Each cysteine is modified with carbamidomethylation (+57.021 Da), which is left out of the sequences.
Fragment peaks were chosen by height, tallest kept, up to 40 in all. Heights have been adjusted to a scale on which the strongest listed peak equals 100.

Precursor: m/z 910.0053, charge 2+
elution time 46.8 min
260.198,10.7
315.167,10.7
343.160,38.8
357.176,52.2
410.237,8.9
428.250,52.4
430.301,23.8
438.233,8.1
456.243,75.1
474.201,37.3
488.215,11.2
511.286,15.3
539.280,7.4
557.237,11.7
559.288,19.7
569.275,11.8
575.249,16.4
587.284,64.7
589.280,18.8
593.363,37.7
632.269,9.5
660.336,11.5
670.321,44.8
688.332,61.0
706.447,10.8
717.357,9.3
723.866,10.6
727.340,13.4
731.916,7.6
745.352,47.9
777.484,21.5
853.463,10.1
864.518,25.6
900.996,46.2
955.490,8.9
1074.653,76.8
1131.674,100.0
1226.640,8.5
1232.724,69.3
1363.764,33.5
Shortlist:
1. IGADVMTGPLSAIYGLLK	99%
Mods: none; Theoretical neutral mass: 1817.9961 Da; Mass error: -0.0 ppm; Explained intensity: 86%; Cleavages seen: 12 of 17; Neutral mass: 1817.996 Da; Order taken from the database: G2-D4, P9-L10, G15-L16, L17-K18
Fragment assignments: y2+ (260.198) | int(GADV) (343.160) | b4+ (357.176) | a5+ (428.250) | y4+ (430.301) | b5-H2O+ (438.233) | b5+ (456.243) | a6+ (559.288) | b6-H2O+ (569.275) | b6+ (587.284) | y5+ (593.363) | a7+ (660.336) | b7-H2O+ (670.321) | b7+ (688.332) | y6+ (706.447) | a8+ (717.357) | b8-H2O+ (727.340) | y14++ (731.916) | b8+ (745.352) | y7+ (777.484) | y17++ (853.463) | y8+ (864.518) | parent-H2O++ (900.996) | b10+ (955.490) | y10+ (1074.653) | y11+ (1131.674) | b13+ (1226.640) | y12+ (1232.724) | y13+ (1363.764)

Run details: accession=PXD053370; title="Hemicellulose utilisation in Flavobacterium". The sample analysed here came from Flavobacterium sp. F52. Recorded for this sample: strain: DSM2064 (UW101); material: whole cells; medium: minimal A medium with xyloglucan. Proteolytic enzyme: trypsin. The instrument in this experiment was Orbitrap Fusion.